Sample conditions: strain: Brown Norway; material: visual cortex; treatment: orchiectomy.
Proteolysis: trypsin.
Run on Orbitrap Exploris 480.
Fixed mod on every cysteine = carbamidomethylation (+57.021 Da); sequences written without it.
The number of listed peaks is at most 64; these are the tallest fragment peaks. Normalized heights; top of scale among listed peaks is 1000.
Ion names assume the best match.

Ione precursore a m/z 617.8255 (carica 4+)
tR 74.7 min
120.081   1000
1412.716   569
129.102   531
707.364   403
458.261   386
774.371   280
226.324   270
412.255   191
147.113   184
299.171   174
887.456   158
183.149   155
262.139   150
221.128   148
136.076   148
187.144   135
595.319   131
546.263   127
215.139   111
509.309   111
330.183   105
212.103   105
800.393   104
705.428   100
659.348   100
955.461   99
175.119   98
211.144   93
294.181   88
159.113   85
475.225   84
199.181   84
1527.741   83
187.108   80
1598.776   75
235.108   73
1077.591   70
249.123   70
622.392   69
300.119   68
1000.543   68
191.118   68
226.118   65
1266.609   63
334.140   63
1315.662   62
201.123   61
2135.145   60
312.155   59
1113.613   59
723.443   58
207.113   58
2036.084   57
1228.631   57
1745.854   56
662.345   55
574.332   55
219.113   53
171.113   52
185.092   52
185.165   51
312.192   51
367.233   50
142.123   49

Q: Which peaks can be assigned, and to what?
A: 120.081 -> immonium F | 129.102 -> y1-18 | 136.076 -> immonium Y | 147.113 -> y1 | 171.113 -> int(GL) | 183.149 -> int(LP-28) | 185.092 -> int(PS) | 187.144 -> int(LT-28) | 191.118 -> int(FA-28) | 211.144 -> int(LP) | 215.139 -> int(LT) | 219.113 -> int(FA) | 221.128 -> int(TF-28) | 249.123 -> int(TF) | 262.139 -> y2 | 294.181 -> int(PLT-18) | 299.171 -> b3 | 300.119 -> int(DPS) | 312.155 -> int(PVD) | 312.192 -> int(PLT) | 334.140 -> int(FAD) | 412.255 -> b4 | 458.261 -> y4 | 509.309 -> b5 | 595.319 -> y5 | 622.392 -> b6 | 705.428 -> b7-18 | 723.443 -> b7 | 1113.613 -> y9 | 1228.631 -> y10 | 1315.662 -> y11 | 1412.716 -> y12 | 1527.741 -> y13 | 1598.776 -> y14 | 1745.854 -> y15

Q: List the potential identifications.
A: QGLLPLTFADPSDYNKIHPVDK
Certainty: near certain
Could also be: none close

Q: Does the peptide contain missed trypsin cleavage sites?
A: missed=1; after K16.